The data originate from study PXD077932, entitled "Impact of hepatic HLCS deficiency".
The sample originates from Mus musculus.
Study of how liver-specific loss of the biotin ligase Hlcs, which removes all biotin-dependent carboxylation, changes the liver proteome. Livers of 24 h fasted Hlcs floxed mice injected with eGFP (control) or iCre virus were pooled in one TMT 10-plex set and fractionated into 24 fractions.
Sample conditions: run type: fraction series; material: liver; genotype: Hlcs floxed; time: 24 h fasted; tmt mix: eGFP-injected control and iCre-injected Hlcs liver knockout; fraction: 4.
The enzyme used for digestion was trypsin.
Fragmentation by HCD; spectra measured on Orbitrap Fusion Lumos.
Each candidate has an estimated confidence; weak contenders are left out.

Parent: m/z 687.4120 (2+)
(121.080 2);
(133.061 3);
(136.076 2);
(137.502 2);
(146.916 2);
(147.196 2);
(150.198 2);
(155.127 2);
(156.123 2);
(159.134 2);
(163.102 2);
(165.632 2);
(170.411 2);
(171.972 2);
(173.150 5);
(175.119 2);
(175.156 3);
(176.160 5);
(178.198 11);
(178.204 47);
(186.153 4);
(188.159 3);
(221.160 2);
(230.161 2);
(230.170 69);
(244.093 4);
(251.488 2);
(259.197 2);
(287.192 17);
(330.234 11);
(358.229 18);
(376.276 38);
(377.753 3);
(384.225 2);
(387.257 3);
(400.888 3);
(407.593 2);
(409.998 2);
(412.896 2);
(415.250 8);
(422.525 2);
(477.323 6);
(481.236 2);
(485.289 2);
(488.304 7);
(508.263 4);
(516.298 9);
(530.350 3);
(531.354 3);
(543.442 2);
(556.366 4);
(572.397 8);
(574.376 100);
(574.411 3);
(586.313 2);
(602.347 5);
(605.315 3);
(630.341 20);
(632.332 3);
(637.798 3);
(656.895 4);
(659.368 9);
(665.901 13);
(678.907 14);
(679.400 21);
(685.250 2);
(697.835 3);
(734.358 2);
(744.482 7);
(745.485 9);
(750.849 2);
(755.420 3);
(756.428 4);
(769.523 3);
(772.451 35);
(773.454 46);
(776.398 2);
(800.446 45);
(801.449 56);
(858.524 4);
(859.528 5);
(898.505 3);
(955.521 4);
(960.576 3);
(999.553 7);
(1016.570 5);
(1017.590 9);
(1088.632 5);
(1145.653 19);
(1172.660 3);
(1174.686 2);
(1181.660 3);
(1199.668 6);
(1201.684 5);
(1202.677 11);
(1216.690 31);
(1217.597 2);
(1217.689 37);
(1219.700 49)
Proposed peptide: (+229.16)-GAGTNGLPTK(+229.16) 99%
Chemical formula: C54[13C]8H106N14[15N]2O18; Monoisotopic mass: 1372.8080 Da; Precursor mass error: +1.0 ppm; Bond coverage: 8 of 9; From protein: UPF0729 protein C18orf32 homolog (Q91WE4); Measured neutral mass: 1372.809 Da; Order not shown by the fragments: G6-L7
Assignments: 230.170 [whole tag], 259.197 [a1], 287.192 [b1], 330.234 [a2], 358.229 [b2], 376.276 [y1], 387.257 [a3], 415.250 [b3], 477.323 [y2], 488.304 [a4], 516.298 [b4], 556.366 [y3-H2O], 574.376 [y3], 602.347 [a5], 630.341 [b5], 744.482 [y5], 772.451 [a7], 800.446 [b7], 858.524 [y6]